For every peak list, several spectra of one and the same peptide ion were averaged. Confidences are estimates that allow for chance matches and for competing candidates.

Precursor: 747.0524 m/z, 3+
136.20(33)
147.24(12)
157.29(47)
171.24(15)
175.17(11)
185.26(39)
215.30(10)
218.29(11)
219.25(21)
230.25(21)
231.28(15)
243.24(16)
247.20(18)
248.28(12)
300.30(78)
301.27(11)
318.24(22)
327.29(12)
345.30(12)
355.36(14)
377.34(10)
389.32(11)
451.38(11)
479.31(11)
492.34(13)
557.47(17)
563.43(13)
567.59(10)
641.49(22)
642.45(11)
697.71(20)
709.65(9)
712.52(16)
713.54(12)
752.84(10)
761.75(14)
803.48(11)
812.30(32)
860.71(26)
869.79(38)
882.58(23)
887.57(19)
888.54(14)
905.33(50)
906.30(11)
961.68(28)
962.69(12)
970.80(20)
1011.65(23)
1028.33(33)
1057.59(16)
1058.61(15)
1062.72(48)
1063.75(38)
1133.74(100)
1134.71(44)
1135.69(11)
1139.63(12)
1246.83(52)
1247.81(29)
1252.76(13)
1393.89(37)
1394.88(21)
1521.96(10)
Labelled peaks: y10 1133.74 | b3 300.30 | y11 1246.83 | y16^2+ 905.33 | y9 1062.72 | a2 157.29 | y10 M+1 1134.71 | b2 185.26 | y15^2+ 869.79 | y12 1393.89 | y18^2+ 1028.33 | y14^2+ 812.30 | y11 M+1 1247.81 | y8 961.68 | y7 or y15-18^2+ 860.71 | b18^2+ 1011.65 | y12 M+1 1394.88 | y12^2+ 697.71 | y17^2+ 970.80 | y5 557.47 | y13^2+ 761.75 | y1 147.24 | y8 M+1 962.69 | y6 713.54 | y2 218.29 | y10^2+ 567.59 | y13 1521.96 | y19^3+ 709.65
Proposed sequence: LADMADTQFIATTFRPEIAK
Assignment confidence: 0.99
Modified residues: none; Elemental formula: C100H159N25O31S; Explained intensity: 61%

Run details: Sample: Zea mays. The technique used to fragment the peptides was HCD. Fragment m/z values are accurate only to about 0.5.